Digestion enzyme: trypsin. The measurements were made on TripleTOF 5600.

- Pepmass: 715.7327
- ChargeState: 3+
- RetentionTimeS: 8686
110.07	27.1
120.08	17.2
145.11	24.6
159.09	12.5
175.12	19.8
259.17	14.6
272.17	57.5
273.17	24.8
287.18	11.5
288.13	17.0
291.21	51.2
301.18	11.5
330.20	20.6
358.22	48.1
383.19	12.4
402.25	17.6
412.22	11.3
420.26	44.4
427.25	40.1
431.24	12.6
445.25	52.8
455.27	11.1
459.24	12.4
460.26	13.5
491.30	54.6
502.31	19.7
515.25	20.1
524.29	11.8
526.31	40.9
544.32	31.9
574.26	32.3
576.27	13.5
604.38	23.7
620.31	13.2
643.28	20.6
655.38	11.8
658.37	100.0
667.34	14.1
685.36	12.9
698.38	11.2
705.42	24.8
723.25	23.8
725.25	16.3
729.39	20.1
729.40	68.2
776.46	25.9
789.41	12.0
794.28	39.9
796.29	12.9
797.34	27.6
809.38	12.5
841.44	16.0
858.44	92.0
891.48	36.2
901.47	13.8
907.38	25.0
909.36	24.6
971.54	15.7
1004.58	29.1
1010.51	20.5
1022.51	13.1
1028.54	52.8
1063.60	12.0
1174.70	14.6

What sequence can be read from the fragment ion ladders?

From precursor m/z 715.7327 and charge 3+, the neutral mass comes to 2144.176 Da.

y series from the C-terminal end, starting value H2O + H+ (19.018):
y1 291.21: +272.19 = K(+144.10)
y2 420.26: +129.05 = E
y3 491.30: +71.04 = A
y4 604.38: +113.08 = L/I
y5 705.42: +101.04 = T
y6 776.46: +71.04 = A
y7 891.48: +115.02 = D
y8 1004.58: +113.10 = L/I
y10 1174.70: +170.12 = a gap (could be A + V, or G + L/I, in either order)
Interval from the last y ion to the full peptide (MH+): 970.48 = an unread stretch

From a start of one proton (1.007), the b ions read from the N-terminal end:
b2 287.18: +286.17 = a mass that would fit A + A, after taking off the terminal +144.10
b3 358.22: +71.04 = A
b4 445.25: +87.03 = S
b5 544.32: +99.07 = V
b6 658.37: +114.05 = N
b7 729.40: +71.03 = A
b8 858.44: +129.04 = E
b9 971.54: +113.10 = L/I
b10 1028.54: +57.00 = G

Given the precursor mass, the b ion at 1028.54 and the y ion at 1004.58 break bonds that are 113.07 apart: L/I

From these steps alone: [286.17 Da]ASVNAELGLLDATLAEK[+144.1021]. Leu and Ile weigh the same, so both are written L.

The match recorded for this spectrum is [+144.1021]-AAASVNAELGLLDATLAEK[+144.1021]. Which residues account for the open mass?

[+144.1021]-AA accounts for the 286.17 gap (calc. 286.176).
Calculated mass 2144.193 Da; observed 2144.176 Da.

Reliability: firm, 99%
Peak assignments:
y1 291.21
y2 420.26
y3 491.30
y4 604.38
y5 705.42
y6 776.46
y7 891.48
y8 1004.58
y10 1174.70
b2 287.18
b3 358.22
b4 445.25
b5 544.32
b6 658.37
b7 729.40
b8 858.44
b9 971.54
b10 1028.54
y2-H2O 402.25
b4-H2O 427.25
b5-H2O 526.31
tag ion 145.11